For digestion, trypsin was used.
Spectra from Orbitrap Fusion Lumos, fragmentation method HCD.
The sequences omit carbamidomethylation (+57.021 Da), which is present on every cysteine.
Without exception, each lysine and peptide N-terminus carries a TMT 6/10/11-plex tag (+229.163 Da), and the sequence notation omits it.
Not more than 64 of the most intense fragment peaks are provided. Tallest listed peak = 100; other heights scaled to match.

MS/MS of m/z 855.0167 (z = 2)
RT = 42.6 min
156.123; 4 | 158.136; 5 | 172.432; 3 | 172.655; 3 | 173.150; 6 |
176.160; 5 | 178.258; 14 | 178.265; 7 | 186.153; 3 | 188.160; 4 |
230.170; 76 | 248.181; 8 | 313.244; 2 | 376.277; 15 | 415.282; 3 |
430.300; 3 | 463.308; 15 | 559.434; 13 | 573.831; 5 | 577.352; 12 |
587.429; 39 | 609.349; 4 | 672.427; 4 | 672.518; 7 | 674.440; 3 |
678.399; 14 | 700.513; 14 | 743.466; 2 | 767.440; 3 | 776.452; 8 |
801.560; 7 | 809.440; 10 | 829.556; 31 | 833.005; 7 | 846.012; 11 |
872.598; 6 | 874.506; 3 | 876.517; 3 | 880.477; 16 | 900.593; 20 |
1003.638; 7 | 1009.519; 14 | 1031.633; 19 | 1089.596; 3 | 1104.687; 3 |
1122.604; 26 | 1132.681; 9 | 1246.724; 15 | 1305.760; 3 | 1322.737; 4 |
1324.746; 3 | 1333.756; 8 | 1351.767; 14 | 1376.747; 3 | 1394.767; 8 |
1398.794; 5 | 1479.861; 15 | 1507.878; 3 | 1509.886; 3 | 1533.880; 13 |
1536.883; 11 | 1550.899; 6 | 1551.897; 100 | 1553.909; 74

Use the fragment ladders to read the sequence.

Precursor m/z 855.0167, charge 2+, neutral mass 1708.019 Da.

Starting from water plus a proton (19.018), the y series reads from the C-terminus:
y1 376.277: +357.259 = K(+229.16)
y2 463.308: +87.031 = S
y3 577.352: +114.044 = N
y4 678.399: +101.047 = T
y5 809.440: +131.041 = M
y6 880.477: +71.037 = A
y7 1009.519: +129.042 = E
y8 1122.604: +113.085 = L/I
From the last y ion to the whole peptide (MH+): 586.42 = K(+229.16) with the terminal +229.16

b ions, from the N-terminus, starting at a proton (1.007):
b1 587.429: +586.422 = K(+229.16) with the terminal +229.16
b2 700.513: +113.084 = L/I
b3 829.556: +129.043 = E
b4 900.593: +71.037 = A
b5 1031.633: +131.040 = M
b6 1132.681: +101.048 = T
b7 1246.724: +114.043 = N
b8 1333.756: +87.032 = S
Between the last b ion and the whole peptide (MH+ - H2O): 357.26 = K(+229.16)

The peptide KLEAMTNSK is the match, with a theoretical mass of 1708.016 Da. Telling L from I takes more than these masses.

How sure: very strong
Fragment matches: y1 at 376.277 | y2 at 463.308 | y3 at 577.352 | y4 at 678.399 | y5 at 809.440 | y6 at 880.477 | y7 at 1009.519 | y8 at 1122.604 | b1 at 587.429 | b2 at 700.513 | b3 at 829.556 | b4 at 900.593 | b5 at 1031.633 | b6 at 1132.681 | b7 at 1246.724 | b8 at 1333.756 | a1 at 559.434 | a2 at 672.518 | a3 at 801.560 | a4 at 872.598 | a5 at 1003.638 | a6 at 1104.687 | a8 at 1305.760 | prec-H2O 2+ at 846.012 | whole tag at 230.170